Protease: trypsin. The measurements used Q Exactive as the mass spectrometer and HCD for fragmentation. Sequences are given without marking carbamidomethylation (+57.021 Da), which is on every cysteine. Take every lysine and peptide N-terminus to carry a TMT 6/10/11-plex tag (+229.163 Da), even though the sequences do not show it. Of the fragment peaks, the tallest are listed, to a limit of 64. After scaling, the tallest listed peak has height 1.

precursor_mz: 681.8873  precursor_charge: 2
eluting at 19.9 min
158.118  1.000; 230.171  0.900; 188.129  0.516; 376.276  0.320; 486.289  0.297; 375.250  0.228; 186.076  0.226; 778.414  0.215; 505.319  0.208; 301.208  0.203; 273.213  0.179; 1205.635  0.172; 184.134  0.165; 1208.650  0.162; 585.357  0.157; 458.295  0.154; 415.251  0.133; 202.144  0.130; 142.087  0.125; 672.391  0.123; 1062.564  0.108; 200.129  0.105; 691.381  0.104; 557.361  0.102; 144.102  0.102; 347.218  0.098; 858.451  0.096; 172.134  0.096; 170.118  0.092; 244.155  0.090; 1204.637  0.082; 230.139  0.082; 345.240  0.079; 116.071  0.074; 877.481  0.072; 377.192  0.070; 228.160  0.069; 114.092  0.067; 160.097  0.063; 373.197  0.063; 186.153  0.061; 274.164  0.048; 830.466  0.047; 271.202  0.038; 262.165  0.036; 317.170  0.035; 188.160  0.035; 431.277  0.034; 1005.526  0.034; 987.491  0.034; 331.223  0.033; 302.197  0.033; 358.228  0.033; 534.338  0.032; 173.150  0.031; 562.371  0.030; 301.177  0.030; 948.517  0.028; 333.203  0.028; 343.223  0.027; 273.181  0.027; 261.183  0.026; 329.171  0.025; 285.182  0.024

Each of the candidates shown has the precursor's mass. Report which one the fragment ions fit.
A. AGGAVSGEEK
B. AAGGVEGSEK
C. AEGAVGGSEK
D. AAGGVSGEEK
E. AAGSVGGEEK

A, AGGAVSGEEK. Matched ions (b and y): 15 for A, 10 for B, 6 for C, 12 for D and 8 for E.

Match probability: 99%
Peak assignments: 230.17 = tag ion, 273.21 = a1, 301.21 = b1, 358.23 = b2, 376.28 = y1, 415.25 = b3, 458.30 = a4, 486.29 = b4, 505.32 = y2, 557.36 = a5, 585.36 = b5, 672.39 = b6, 691.38 = y4, 778.41 = y5, 858.45 = b8, 877.48 = y6, 948.52 = y7, 987.49 = b9, 1062.56 = y9